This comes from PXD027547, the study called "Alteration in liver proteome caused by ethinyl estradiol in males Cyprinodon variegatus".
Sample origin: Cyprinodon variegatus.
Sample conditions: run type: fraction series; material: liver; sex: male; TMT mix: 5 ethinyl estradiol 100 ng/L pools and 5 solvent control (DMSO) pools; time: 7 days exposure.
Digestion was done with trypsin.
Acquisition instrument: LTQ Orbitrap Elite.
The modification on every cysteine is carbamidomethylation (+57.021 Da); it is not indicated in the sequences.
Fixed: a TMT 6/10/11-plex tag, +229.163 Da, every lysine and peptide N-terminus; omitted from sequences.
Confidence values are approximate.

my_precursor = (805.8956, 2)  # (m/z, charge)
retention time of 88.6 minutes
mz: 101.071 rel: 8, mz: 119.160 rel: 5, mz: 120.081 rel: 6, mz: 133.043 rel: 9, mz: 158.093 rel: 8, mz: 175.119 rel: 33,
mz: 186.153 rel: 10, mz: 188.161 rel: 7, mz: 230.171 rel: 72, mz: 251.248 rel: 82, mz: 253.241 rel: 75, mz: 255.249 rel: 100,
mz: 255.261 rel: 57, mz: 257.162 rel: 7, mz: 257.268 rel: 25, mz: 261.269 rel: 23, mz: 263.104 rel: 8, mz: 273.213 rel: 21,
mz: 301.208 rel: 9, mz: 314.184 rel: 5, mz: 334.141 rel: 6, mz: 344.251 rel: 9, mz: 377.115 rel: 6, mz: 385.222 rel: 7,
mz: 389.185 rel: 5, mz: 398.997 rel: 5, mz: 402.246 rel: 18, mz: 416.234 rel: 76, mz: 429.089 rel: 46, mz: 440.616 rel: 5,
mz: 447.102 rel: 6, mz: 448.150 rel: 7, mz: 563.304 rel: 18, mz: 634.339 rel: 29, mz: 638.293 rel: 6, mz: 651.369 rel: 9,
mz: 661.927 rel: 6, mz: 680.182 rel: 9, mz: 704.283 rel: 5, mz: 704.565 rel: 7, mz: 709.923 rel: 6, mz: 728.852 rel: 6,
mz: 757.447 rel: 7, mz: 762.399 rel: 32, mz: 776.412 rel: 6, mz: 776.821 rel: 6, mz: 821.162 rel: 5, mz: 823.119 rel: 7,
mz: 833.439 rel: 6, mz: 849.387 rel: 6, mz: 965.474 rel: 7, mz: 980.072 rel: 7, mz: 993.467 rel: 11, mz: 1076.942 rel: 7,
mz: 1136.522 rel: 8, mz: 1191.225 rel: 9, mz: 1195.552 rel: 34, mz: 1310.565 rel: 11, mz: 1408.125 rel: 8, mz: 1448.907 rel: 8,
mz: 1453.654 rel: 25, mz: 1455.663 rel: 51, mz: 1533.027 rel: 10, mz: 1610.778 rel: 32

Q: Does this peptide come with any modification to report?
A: No modifications to list.

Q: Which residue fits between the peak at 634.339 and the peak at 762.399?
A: gap=128.060; residue=glutamine (Q); residue mass=128.059

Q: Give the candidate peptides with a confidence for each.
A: ADFAQACSEAGVR
How sure: confident, 99%
Not ruled out: n/a

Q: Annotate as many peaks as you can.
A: b2 = 416.234, tag ion = 230.171, y11 = 1195.552, y1 = 175.119, b5 = 762.399, precursor = 1610.778, b4 = 634.339, a1 = 273.213, y4 = 402.246, b3 = 563.304, y12 = 1310.565, b7 = 993.467, imm(C(cam)) = 133.043, b1 = 301.208, imm(Q) = 101.071, y1-NH3 = 158.093, y2-NH3 = 257.162, int. ACSE = 448.150, y4-NH3 = 385.222, a7 = 965.474, imm(F) = 120.081, y8 = 849.387, b6 = 833.439, int. CSE = 377.115, int. DFA = 334.141, y3-NH3 = 314.184

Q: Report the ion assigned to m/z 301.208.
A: The peak at m/z 301.208 is the ion b1, which here means the first residue (A), charge 1+.